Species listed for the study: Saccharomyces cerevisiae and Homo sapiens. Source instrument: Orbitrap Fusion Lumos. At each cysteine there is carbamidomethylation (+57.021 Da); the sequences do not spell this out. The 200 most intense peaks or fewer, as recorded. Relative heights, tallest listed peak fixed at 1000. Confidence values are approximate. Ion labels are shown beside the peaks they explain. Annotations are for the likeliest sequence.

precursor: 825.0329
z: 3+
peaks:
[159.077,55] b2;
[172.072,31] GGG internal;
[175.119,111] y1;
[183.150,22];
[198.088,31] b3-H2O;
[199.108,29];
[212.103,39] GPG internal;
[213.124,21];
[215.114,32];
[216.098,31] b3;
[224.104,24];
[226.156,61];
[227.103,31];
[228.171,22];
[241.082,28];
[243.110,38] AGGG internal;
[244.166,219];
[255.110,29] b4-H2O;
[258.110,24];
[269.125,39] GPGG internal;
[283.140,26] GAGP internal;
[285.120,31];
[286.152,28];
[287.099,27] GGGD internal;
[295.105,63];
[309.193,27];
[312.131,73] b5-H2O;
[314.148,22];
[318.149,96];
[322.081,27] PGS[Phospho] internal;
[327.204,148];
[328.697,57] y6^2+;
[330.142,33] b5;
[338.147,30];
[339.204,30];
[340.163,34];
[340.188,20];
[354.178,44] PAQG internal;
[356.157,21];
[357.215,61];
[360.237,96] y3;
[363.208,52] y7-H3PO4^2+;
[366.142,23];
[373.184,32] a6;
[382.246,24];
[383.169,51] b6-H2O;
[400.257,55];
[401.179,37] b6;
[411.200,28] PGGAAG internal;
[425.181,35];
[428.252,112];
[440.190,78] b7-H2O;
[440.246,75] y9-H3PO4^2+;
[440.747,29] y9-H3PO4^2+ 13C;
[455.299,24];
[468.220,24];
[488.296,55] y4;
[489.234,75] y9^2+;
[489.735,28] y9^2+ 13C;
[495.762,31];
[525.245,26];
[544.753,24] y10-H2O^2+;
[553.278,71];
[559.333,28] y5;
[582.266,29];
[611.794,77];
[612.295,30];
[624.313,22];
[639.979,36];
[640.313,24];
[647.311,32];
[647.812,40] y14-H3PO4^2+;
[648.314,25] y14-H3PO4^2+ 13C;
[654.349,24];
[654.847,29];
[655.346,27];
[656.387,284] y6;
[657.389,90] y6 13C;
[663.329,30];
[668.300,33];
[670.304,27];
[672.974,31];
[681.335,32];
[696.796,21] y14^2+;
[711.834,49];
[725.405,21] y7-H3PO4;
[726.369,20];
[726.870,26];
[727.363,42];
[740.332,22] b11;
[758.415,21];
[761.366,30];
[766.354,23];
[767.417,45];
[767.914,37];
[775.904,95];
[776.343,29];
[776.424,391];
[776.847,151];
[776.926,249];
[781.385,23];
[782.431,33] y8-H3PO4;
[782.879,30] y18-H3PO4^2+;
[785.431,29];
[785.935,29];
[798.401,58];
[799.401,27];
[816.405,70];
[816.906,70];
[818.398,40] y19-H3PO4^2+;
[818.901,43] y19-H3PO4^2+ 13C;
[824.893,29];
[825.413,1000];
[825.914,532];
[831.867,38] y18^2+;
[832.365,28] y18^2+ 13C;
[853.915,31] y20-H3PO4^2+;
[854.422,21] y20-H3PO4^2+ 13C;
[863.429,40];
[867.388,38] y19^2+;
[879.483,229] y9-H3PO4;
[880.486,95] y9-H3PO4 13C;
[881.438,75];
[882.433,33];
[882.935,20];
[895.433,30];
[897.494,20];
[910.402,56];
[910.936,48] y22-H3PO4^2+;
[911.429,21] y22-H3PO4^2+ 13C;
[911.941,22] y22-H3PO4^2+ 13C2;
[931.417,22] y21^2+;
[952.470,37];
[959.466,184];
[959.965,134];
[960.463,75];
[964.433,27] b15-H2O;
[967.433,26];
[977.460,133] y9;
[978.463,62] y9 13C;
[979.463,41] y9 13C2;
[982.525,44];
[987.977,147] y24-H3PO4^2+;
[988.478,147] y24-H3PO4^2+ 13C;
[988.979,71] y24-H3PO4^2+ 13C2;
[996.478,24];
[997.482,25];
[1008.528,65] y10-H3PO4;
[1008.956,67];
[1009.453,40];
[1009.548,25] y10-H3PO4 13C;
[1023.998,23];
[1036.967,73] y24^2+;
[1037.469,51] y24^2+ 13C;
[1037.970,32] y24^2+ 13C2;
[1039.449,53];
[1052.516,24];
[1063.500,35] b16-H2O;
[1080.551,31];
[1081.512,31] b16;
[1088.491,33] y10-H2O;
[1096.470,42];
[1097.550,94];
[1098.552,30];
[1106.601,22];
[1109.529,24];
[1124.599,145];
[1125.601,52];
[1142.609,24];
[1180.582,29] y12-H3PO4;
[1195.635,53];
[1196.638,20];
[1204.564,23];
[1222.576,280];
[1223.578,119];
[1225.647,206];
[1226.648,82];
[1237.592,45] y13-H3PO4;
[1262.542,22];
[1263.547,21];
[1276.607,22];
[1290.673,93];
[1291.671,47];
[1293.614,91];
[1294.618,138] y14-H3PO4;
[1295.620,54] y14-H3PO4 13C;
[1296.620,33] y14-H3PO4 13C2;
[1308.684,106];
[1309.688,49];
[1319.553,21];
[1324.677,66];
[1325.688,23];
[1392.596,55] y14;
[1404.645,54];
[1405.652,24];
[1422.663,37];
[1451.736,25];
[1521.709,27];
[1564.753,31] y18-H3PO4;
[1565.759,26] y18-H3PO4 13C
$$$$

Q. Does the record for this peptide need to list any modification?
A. Yes, this peptide carries phosphorylation on S24.

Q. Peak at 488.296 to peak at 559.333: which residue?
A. The gap equals 71.037 and corresponds to alanine (A), which has a residue mass of 71.037.

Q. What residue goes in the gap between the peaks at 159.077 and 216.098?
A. Subtraction gives 57.021, which matches the residue mass of glycine (G) (57.021).

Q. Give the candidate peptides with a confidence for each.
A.
1. SAGGGAGPGGAAGGGVGGGDEPGS[Phospho]PAQGKR: confident, 99%